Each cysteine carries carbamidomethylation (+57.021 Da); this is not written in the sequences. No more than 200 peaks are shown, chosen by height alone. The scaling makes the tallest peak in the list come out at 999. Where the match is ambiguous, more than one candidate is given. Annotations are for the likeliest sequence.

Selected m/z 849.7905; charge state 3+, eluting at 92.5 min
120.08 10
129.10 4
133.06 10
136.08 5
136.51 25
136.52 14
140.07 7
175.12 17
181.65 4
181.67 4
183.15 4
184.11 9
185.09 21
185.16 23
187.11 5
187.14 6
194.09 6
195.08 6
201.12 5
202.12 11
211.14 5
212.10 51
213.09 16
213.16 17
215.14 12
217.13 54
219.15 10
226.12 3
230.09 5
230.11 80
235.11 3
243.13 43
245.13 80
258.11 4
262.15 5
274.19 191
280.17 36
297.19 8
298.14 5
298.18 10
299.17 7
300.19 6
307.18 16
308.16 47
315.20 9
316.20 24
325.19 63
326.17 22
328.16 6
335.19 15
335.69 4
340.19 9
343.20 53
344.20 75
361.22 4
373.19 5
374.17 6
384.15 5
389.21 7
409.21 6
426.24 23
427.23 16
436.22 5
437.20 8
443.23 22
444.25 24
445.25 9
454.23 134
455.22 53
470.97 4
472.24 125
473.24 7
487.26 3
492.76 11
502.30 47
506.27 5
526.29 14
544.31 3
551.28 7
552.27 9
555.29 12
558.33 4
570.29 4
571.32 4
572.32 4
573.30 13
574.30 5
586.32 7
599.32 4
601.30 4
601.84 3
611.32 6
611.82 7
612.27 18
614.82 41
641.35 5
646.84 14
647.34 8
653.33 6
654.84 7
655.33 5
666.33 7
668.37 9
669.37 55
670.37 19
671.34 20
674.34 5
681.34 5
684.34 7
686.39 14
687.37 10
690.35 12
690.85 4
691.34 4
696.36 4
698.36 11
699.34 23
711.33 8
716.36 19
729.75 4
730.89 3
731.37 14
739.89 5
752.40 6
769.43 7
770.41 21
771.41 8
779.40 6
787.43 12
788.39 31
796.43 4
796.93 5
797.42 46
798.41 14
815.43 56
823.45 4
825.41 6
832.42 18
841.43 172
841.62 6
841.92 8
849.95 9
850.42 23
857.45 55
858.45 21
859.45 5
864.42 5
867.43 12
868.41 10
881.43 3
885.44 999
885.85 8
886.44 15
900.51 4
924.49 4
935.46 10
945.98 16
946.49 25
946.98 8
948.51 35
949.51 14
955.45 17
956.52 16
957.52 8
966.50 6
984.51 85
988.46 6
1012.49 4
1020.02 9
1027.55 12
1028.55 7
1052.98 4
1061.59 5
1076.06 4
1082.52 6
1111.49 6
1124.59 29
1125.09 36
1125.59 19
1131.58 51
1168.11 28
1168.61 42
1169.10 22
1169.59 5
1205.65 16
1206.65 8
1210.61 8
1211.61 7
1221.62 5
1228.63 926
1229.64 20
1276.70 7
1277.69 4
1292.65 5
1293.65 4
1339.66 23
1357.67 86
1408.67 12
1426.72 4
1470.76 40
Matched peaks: 669.37 (y6) | 857.45 (y8) | 1168.61 (y22^2 13C) | 1125.09 (y21^2 13C) | 1124.59 (y21^2) | 1168.11 (y22^2) | 946.49 (y18^2 13C) | 444.25 (y4) | 185.16 (a2) | 1169.10 (y22^2 13C2) | 770.41 (y7) | 858.45 (y8 13C) | 1125.59 (y21^2 13C2) | 670.37 (y6 13C) | 213.16 (b2) | 945.98 (y18^2) | 1205.65 (b11-18) | 956.52 (y9) | 427.23 (y4-17) | 335.19 (y6^2) | 555.29 (y5-17) | 1027.55 (y10) | 120.08 (immonium F) | 445.25 (y4 13C) | 771.41 (y7 13C) | 957.52 (y9 13C) | 1206.65 (b11-18 13C) | 946.98 (y18^2 13C2) | 1210.61 (y12-17) | 1028.55 (y10 13C) | 1211.61 (y12-17 13C) | 752.40 (y7-18) | 300.19 (b3) | 796.93 (b15^2 13C) | 859.45 (y8 13C2) | 187.11 (y2) | 1076.06 (y20^2) | 335.69 (y6^2 13C) | 796.43 (b15^2) | 570.29 (y11-17^2)
Putative peptide: VLSPLFPRPDTPAEAVSTPQTRPA
Confidence: fairly high, 90%
Modified residues: none; Elemental formula: C114H183N31O35; Calculated mass: 2546.3493 Da; Error: +0.2 ppm; Intensity explained: 12%; Bonds covered: 11 of 23; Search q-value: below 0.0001; Protein match: Alpha/beta hydrolase (Rv1192, O05294); Measured neutral mass: 2546.350 Da
Probable second peptide in the scan: QTLEPFVPGGGDLDVR, 2+, precursor 850.44. Ions: 175.12 (y1) | 230.11 (b2) | 274.19 (y2) | 343.20 (b3) | 389.21 (y3) | 472.24 (b4) | 502.30 (y4) | 674.34 (y6) | 716.36 (b6) | 731.37 (y7) | 788.39 (y8) | 815.43 (b7) | 885.44 (y9) | 984.51 (y10) | 1131.58 (y11) | 1228.63 (y12) | 1357.67 (y13) | 1470.76 (y14)

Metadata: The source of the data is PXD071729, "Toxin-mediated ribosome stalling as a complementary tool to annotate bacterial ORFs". The biological material was derived from Mycobacterium tuberculosis H37Rv. Digested with trypsin. MS used: Orbitrap Eclipse.